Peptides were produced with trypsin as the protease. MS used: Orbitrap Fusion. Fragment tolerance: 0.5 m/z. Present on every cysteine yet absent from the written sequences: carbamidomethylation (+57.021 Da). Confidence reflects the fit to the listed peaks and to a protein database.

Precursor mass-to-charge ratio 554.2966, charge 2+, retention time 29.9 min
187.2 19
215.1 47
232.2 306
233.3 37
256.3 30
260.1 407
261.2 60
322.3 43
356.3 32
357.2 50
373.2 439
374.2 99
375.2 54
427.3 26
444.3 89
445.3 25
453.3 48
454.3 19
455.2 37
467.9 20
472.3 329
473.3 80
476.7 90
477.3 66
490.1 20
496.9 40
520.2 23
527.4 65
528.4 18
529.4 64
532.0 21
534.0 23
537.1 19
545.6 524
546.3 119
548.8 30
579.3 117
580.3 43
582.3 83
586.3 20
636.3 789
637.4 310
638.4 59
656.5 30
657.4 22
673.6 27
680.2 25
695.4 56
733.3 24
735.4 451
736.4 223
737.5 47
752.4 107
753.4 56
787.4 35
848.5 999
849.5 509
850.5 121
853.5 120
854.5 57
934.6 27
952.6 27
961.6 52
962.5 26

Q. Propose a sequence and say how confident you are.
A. CVLVGGFDIK
Estimated confidence: 99%

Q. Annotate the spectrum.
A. 848.5 [y(8)], 636.3 [y(6)], 545.6 [parent-18(2+)], 849.5 [y(8) 13C], 735.4 [y(7)], 373.2 [b(3)], 260.1 [b(2) or y(2)], 472.3 [b(4)], 637.4 [y(6) 13C], 232.2 [a(2)], 736.4 [y(7) 13C], 579.3 [y(5)], 374.2 [b(3) 13C], 444.3 [a(4)], 473.3 [b(4) 13C], 529.4 [b(5)], 375.2 [y(3)], 961.6 [b(9)], 357.2 [y(3)-18], 580.3 [y(5) 13C], 962.5 [b(9) 13C], 733.3 [b(7)], 586.3 [b(6)]

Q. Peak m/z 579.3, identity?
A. It is y(5) at m/z 579.3: the last 5 residues (GFDIK), charge 1+.

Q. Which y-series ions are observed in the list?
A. y3, y5, y6, y7 and y8.

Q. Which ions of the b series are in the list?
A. b3, b4, b5, b6, b7 and b9.